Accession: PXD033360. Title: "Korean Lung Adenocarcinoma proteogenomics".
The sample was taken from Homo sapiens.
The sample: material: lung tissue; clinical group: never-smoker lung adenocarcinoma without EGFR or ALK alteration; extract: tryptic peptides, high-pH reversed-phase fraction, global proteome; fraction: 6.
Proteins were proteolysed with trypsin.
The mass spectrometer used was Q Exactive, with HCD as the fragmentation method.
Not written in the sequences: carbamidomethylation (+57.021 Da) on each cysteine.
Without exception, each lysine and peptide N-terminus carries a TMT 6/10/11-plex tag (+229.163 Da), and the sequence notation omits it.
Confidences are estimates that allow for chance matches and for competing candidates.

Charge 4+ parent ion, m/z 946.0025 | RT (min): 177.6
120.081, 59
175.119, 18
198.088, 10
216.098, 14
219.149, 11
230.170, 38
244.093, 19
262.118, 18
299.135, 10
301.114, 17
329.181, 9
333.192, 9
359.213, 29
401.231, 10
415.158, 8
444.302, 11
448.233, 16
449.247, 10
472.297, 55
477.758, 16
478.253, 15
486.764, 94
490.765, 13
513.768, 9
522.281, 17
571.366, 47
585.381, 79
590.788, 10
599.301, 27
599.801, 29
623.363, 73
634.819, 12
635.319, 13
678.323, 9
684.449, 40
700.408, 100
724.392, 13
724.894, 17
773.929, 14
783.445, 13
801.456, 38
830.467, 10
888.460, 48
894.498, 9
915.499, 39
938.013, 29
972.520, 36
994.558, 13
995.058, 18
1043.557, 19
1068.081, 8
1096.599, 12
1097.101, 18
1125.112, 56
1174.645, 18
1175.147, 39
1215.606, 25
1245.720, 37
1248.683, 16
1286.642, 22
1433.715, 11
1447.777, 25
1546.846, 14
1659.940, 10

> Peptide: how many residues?
The peptide has 31 residues.

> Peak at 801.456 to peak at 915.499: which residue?
The gap equals 114.043 and corresponds to asparagine (N), which has a residue mass of 114.043.

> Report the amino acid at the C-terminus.
The residue is arginine (R).

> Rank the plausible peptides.
EIIDTNGAGDAFVGGFLSQLVSDKPLTECIR
Match probability: 0.99

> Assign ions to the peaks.
ion	m/z
y_1	175.119
y_3	448.233
y_5	678.323
y_7	888.460
y_8	1245.720
y_8++	623.363
y_10	1447.777
y_10++	724.392
y_11	1546.846
y_11++	773.929
y_12	1659.940
y_12++	830.467
y_13++	894.498
y_14++	938.013
y_15++	994.558
y_16++	1068.081
y_17++	1096.599
y_18++	1125.112
y_19++	1174.645
b_1	359.213
b_2	472.297
b_3	585.381
b_4	700.408
b_5	801.456
b_6	915.499
b_7	972.520
b_8	1043.557
b_10	1215.606
b_11	1286.642
b_12	1433.715
a_2	444.302
int(TN-H2O)	198.088
int(TN)	216.098
int(AGD)	244.093
int(GGF)	262.118
int(GAGD)	301.114
int(LSQ)	329.181
Imm-F	120.081
whole tag	230.170
y_10++ 13C	724.894
y_15++ 13C	995.058
y_17++ 13C	1097.101
y_19++ 13C	1175.147

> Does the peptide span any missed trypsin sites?
The peptide contains none.